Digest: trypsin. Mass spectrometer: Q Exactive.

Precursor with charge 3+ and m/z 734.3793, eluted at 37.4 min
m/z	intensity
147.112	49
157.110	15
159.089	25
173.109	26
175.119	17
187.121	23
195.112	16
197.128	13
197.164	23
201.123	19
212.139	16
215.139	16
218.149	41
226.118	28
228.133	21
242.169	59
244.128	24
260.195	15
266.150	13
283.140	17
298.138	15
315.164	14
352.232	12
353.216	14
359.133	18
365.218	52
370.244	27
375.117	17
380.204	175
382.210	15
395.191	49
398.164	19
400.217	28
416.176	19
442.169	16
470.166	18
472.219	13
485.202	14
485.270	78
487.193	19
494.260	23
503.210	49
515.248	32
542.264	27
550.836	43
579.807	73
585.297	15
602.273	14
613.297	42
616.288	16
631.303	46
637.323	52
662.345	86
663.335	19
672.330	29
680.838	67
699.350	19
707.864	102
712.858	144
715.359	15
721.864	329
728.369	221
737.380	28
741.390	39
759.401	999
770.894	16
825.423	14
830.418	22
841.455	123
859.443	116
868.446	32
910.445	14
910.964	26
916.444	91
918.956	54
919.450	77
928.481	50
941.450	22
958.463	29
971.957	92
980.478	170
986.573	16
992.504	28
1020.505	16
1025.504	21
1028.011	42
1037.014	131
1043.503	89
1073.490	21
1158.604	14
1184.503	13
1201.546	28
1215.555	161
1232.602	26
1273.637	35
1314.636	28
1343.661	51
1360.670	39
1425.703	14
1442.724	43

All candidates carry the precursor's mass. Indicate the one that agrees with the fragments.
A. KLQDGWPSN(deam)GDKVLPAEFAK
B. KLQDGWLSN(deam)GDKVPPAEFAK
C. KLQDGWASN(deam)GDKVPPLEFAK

B: KLQDGWLSN(deam)GDKVPPAEFAK. Per candidate, the matched b and y ions number 17 for A, 31 for B and 15 for C.

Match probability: 0.99
Matched peaks:
- 147.112: y1
- 218.149: y2
- 365.218: y3
- 494.260: y4
- 662.345: y6
- 759.401: y7
- 380.204: y7^2
- 1158.604: y11
- 579.807: y11^2
- 1273.637: y12
- 637.323: y12^2
- 1360.670: y13
- 680.838: y13^2
- 737.380: y14^2
- 830.418: y15^2
- 916.444: y17^2
- 980.478: y18^2
- 1037.014: y19^2
- 370.244: b3
- 485.270: b4
- 728.369: b6
- 841.455: b7
- 928.481: b8
- 1043.503: b9
- 1215.555: b11
- 1343.661: b12
- 672.330: b12^2
- 1442.724: b13
- 721.864: b13^2
- 918.956: b17^2
- 1028.011: b19^2
- 201.123: y2-NH3
- 741.390: y7-H2O
- 971.957: y18-NH3^2
- 352.232: b3-H2O
- 353.216: b3-NH3
- 1025.504: b9-H2O
- 1425.703: b13-NH3
- 712.858: b13-H2O^2
- 910.445: b17-NH3^2
- 195.112: internal PP
- 197.128: internal VP
- 244.128: internal DK
- 266.150: internal PPA
- 298.138: internal PAE
- 359.133: internal DGW
- 395.191: internal PPAE
- 400.217: internal GDKV
- 416.176: internal N(deam)GDK
- 472.219: internal DGWL
- 487.193: internal QDGW
- 613.297: internal PPAEFA
- 159.089: imm W
- 919.450: b17^2+i